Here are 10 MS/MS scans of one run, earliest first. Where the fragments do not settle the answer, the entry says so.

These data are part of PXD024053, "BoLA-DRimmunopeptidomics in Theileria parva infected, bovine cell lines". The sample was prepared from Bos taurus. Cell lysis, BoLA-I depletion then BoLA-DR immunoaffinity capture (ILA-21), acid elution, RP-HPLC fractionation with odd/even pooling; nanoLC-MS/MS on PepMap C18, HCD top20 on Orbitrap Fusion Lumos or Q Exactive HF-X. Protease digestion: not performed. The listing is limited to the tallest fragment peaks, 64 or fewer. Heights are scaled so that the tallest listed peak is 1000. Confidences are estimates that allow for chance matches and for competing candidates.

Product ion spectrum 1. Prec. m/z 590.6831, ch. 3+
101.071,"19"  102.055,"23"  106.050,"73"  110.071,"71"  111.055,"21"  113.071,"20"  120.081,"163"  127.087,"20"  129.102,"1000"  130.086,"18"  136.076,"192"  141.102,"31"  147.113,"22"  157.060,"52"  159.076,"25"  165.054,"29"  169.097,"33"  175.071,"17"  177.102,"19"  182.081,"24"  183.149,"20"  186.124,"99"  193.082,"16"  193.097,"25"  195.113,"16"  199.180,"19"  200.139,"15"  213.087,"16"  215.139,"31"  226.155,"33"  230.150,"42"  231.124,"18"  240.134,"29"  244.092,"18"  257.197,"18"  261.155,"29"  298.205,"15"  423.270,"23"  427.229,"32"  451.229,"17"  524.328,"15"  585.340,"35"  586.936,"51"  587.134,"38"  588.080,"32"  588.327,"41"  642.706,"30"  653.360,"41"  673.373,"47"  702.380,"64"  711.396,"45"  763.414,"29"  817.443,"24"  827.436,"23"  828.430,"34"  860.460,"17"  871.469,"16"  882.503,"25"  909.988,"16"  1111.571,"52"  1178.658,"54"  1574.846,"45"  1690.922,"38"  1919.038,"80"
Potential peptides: no peptide assigned

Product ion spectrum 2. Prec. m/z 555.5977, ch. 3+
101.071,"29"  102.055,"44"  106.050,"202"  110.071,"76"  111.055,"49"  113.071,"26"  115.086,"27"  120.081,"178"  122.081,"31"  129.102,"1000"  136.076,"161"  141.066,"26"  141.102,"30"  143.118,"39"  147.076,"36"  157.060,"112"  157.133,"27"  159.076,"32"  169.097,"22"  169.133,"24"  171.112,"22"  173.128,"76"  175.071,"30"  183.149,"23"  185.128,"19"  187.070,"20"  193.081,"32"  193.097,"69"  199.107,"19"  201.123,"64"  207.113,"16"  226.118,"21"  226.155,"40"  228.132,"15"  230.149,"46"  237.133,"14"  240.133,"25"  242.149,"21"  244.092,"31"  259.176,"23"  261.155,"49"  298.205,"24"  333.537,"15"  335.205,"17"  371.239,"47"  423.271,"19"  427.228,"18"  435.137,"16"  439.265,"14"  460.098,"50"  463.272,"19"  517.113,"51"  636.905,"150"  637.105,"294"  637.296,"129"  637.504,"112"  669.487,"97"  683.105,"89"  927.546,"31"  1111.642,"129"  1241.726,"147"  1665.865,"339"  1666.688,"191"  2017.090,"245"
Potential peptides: unknown

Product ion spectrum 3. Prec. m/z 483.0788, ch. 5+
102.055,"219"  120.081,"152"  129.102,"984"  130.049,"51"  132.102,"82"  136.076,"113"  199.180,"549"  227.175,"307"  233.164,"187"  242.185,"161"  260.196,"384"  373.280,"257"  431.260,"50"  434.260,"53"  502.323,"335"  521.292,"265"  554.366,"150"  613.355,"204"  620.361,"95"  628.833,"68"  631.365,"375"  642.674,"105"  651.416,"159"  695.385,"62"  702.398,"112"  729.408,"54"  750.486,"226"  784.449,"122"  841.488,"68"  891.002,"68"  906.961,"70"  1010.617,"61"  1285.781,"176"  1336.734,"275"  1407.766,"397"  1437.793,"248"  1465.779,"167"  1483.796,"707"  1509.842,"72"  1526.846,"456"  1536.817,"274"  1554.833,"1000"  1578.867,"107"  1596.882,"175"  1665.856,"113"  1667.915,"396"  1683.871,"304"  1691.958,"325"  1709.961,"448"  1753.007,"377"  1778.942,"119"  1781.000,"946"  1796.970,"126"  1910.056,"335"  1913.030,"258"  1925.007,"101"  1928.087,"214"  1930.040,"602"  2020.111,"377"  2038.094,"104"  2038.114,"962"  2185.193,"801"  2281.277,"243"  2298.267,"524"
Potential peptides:
- ILFPRKPSAPKKGDSSAEELKL (confidence 90%)
Mods: none
Monoisotopic mass: 2410.3584 Da
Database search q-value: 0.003
Order not fixed by the main ion series: P4-A9, P10-S16
Peak labels: E immonium at 102.06, F immonium at 120.08, y1 at 132.10, a2 at 199.18, b2 at 227.18, y2-H2O at 242.19, y2 at 260.20, y3 at 373.28, y4 at 502.32, y5-H2O at 613.36, y5 at 631.37, y6 at 702.40, b17^2 at 891.00, b9 at 1010.62, b16-H2O at 1691.96, b16 at 1709.96, a17 at 1753.01, b17 at 1781.00, b18 at 1910.06, y19-H2O at 2020.11, y19 at 2038.11, y20 at 2185.19, y21-NH3 at 2281.28, y21 at 2298.27

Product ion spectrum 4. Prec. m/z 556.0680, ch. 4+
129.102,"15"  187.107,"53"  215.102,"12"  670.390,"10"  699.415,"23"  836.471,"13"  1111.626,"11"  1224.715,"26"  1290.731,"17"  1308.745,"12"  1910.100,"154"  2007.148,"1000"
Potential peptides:
- DVPFSGLRKGIRARDQLHR (confidence 60%)
Peak labels: a2 at 187.11, b2 at 215.10, b13^2 at 699.42, b12-H2O at 1308.75, b17 at 1910.10, y17 at 2007.15

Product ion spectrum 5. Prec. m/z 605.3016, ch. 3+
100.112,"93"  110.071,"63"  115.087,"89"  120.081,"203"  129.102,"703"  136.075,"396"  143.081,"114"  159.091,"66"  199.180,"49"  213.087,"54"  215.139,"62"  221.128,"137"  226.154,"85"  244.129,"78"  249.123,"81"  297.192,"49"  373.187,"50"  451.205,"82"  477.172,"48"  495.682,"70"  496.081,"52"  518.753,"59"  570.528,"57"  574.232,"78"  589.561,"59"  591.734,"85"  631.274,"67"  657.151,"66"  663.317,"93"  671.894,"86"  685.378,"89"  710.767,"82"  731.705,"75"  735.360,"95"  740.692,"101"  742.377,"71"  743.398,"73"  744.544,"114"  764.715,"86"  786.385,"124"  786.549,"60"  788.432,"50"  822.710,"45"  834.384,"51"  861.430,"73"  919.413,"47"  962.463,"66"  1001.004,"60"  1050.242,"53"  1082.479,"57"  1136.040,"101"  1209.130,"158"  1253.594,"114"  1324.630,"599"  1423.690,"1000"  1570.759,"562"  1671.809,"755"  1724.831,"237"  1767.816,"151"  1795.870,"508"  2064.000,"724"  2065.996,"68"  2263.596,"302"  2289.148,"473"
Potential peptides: no reliable match

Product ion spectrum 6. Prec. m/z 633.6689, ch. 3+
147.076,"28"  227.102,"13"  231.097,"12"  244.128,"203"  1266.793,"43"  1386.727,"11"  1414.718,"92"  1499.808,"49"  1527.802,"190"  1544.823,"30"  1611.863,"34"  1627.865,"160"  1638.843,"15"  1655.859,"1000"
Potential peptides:
- TAPEFRRWEVAALQPQ (confidence 90%)
Mods: none
Monoisotopic mass: 1897.9799 Da
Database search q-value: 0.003
Order not fixed by the main ion series: T1-A12
Peak labels: y1 at 147.08, y2-NH3 at 227.10, y2 at 244.13, a12 at 1386.73, b12 at 1414.72, a13 at 1499.81, b13 at 1527.80, a14 at 1627.87, b14-NH3 at 1638.84, b14 at 1655.86

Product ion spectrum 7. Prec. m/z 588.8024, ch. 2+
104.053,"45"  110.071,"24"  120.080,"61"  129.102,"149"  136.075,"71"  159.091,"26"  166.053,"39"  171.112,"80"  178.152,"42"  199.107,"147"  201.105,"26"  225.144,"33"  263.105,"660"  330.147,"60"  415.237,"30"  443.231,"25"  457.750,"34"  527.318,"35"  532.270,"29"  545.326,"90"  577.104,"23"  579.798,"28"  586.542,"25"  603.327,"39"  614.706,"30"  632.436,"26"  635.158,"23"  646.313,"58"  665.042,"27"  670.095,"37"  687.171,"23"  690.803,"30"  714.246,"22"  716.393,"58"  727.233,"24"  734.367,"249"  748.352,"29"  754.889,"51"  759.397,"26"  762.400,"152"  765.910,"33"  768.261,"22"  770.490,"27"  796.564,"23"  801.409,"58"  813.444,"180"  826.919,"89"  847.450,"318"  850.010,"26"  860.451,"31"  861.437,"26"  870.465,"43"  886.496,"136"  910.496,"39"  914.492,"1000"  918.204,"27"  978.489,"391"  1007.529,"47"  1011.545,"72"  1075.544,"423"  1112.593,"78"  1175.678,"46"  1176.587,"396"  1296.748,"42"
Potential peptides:
- TPMLMRALPM(+15.99) (confidence 98%)
Mods: oxidation on M10
Monoisotopic mass: 1175.5865 Da
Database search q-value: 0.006
Order not fixed by the main ion series: R6-A7
Peak labels: M immonium at 104.05, y1 at 166.05, a2 at 171.11, b2 at 199.11, y2 at 263.11, b3 at 330.15, a4 at 415.24, b4 at 443.23, b8^2 at 457.75, parent-H2O^2 at 579.80, y5 at 603.33, y6 at 734.37, b7 at 801.41, y7 at 847.45, a8 at 886.50, b8 at 914.49, y8 at 978.49, b9 at 1011.55, y9 at 1075.54, parent at 1176.59
Likely interfering peptide: LEGIRQFYINVERE [z=3] - y4 at 532.27, y5 at 646.31, y6 at 759.40, b8 at 1007.53

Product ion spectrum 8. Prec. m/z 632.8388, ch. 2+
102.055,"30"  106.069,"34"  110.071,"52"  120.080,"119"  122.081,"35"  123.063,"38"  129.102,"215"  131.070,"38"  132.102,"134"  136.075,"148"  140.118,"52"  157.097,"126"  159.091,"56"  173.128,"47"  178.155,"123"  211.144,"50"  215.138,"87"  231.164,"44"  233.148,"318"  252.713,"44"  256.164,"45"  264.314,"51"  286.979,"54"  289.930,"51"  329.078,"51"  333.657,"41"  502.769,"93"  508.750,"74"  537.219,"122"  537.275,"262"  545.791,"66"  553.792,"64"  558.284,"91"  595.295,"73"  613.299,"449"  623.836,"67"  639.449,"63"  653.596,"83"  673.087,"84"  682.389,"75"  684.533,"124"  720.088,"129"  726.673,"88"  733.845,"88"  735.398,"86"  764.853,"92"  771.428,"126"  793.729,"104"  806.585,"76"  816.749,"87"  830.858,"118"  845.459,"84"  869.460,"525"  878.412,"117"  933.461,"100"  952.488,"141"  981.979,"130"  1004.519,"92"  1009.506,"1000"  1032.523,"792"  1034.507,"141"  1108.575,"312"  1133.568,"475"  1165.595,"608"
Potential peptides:
- VGVGWRVDYTL (confidence 98%)
Mods: none
Monoisotopic mass: 1263.6612 Da
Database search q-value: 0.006
Order not fixed by the main ion series: W5-D8
Peak labels: a2 at 129.10, y1 at 132.10, Y immonium at 136.08, b2 at 157.10, W immonium at 159.09, y2-H2O at 215.14, y2 at 233.15, b3 at 256.16, y9-H2O^2 at 545.79, b10-H2O^2 at 558.28, parent-H2O^2 at 623.84, b8 at 869.46, y7 at 952.49, y8 at 1009.51, b9 at 1032.52, y9 at 1108.58, b10 at 1133.57, y10 at 1165.60

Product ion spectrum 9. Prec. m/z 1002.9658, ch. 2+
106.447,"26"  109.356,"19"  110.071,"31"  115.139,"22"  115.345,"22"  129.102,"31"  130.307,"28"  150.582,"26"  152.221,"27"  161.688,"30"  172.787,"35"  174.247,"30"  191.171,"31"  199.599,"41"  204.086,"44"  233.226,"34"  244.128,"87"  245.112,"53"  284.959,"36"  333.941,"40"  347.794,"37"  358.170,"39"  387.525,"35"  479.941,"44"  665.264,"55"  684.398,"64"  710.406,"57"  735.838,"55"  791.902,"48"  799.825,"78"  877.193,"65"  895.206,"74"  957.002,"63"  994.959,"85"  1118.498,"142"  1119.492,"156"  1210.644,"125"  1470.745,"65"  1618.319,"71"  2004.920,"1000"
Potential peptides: unassigned

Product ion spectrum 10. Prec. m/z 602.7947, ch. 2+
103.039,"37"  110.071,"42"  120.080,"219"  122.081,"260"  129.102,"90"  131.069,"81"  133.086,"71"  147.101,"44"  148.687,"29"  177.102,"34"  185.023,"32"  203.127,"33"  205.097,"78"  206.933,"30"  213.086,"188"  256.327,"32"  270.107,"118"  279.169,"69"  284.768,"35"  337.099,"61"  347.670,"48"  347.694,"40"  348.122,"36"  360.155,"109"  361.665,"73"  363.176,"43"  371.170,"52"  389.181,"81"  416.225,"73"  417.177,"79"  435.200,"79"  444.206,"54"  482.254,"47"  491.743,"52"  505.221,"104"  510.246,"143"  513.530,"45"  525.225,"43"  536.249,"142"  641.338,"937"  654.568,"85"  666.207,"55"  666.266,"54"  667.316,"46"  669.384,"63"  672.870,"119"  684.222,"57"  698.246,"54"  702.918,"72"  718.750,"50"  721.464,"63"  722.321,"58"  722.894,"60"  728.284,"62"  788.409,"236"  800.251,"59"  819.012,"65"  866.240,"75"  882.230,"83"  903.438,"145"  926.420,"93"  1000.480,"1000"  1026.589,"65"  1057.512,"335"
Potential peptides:
- FGPDFPGAHFL (confidence 98%)
Mods: none
Monoisotopic mass: 1203.5713 Da
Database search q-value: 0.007
Order not fixed by the main ion series: P6-A8, F10-L11
Peak labels: H immonium at 110.07, F immonium at 120.08, a2 at 177.10, b2 at 205.10, int PD at 213.09, int GPD at 270.11, y2 at 279.17, int PDF at 360.16, int PGAH at 363.18, a4 at 389.18, y3 at 416.23, b4 at 417.18, y9-H2O^2 at 491.74, int PGAHF at 510.25, y6 at 641.34, y7 at 788.41, y8 at 903.44, b9 at 926.42, y9 at 1000.48, y10 at 1057.51